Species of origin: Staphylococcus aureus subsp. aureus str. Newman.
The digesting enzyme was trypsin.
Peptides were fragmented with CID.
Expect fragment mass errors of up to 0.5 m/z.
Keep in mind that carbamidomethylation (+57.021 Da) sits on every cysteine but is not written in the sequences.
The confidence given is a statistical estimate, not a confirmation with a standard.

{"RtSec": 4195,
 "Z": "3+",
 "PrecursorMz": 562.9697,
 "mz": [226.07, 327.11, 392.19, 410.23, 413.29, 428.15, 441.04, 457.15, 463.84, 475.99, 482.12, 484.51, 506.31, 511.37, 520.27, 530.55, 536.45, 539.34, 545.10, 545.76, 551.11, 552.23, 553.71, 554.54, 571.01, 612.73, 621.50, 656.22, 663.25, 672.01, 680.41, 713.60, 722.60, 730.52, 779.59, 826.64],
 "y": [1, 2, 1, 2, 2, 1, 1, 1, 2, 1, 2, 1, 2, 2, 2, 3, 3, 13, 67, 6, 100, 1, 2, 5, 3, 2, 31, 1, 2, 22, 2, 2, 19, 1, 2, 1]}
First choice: ENTTTTLFVYEK(+8)PK(+8) - 99%
Modified residues: a heavy SILAC label on K12 and a heavy SILAC label on K14
Monoisotopic mass: 1685.8847 Da
Backbone bonds with an ion: 4 of 13
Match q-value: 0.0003
Organism: Staphylococcus aureus
Measured neutral mass: 1685.887 Da
Residues whose order the peaks leave open: E1-N2, T6-K14
Peak identities: 482.12: y12^3, 511.37: y8-H2O^2, 571.01: y9^2, 621.50: y10^2, 672.01: y11^2, 722.60: y12^2